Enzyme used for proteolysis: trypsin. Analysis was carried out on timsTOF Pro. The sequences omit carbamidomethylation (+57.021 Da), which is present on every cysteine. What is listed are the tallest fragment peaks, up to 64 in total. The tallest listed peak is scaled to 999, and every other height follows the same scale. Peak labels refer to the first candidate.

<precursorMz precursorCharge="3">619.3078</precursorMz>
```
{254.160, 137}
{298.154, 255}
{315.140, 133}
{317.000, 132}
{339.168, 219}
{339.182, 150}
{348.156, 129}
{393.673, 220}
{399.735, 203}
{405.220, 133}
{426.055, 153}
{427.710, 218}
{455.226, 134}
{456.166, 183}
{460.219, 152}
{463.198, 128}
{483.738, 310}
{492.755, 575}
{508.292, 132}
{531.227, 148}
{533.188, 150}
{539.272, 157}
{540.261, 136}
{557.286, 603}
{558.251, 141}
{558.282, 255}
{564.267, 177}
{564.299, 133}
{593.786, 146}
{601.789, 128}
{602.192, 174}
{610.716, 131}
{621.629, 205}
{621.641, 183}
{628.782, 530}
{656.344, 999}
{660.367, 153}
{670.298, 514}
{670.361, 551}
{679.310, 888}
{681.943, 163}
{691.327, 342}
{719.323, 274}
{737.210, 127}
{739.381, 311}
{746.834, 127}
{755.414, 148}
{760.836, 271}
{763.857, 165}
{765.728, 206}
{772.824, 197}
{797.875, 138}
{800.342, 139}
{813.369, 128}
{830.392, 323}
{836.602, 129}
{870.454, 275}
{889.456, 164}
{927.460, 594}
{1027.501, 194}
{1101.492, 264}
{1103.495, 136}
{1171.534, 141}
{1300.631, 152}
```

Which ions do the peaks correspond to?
[(656.344, "y5+"), (755.414, "y6+"), (870.454, "y7+"), (927.460, "y8+"), (593.786, "y10++"), (557.286, "b4+"), (670.361, "b5+"), (830.392, "b6+"), (1101.492, "b9+"), (455.226, "y8-H2O++"), (298.154, "b2-NH3+"), (539.272, "b4-H2O+"), (540.261, "b4-NH3+"), (813.369, "b6-NH3+")]

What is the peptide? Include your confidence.
KWQNLCVGDVVCLHK (99%)

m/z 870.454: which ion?
The ion observed at m/z 870.454 is y7+. It represents the last 7 residues (DVVCLHK), charge 1+.

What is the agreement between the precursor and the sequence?
Using the theoretical m/z of 619.3150, one obtains an error of -11.7 ppm.

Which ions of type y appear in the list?
y5, y6, y7, y8 and y10.